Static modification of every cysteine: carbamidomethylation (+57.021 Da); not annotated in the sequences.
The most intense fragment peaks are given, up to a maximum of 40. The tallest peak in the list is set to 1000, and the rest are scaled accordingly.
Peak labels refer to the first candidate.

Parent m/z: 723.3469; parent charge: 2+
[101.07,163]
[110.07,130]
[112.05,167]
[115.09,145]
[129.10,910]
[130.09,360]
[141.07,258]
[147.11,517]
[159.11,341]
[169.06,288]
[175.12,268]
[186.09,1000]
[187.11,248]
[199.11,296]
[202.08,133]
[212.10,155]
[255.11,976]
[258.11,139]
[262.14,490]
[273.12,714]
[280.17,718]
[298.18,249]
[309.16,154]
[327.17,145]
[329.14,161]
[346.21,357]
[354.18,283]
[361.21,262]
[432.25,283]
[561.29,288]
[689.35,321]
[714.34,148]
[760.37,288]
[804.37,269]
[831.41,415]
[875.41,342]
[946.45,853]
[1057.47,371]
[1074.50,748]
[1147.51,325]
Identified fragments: y1 +K 147.11, y2 +D 262.14, y3 +V 361.21, y4 +A 432.25, y5 +E 561.29, y6 +Q 689.35, y7 +A 760.37, y8 +A 831.41, y9 +D 946.45, y10 +Q 1074.50, b2 +AN 186.09, b3 +S 273.12, y1-H2O 129.10, y1-NH3 130.09, y10-NH3 1057.47, b2-NH3 169.06, b3-H2O 255.11, b4-H2O 354.18, p-H2O(2+) 714.34, internal SV-CO 159.11, internal SV 187.11, internal NS 202.08, internal QE 258.11, internal AQE 329.14, immonium Q 101.07
Ranked matches:
#1 ANSVQDAAQEAVDK 0.99
PTMs: none; Chemical formula: C58H96N18O25; Precursor error: -0.1 ppm; Intensity explained: 73%; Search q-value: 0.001; Source protein: Antifreeze protein (D9Q98_007843, A0A9D4THP8); Location: 420-433; Specificity: one end was not made by the enzyme; Order taken from the database: A1-N2

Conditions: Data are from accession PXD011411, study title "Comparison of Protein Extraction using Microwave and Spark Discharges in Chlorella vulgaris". organism=Chlorella vulgaris. Proteins were cut into peptides with trypsin. The instrument in this experiment was Q Exactive; ions were fragmented by HCD.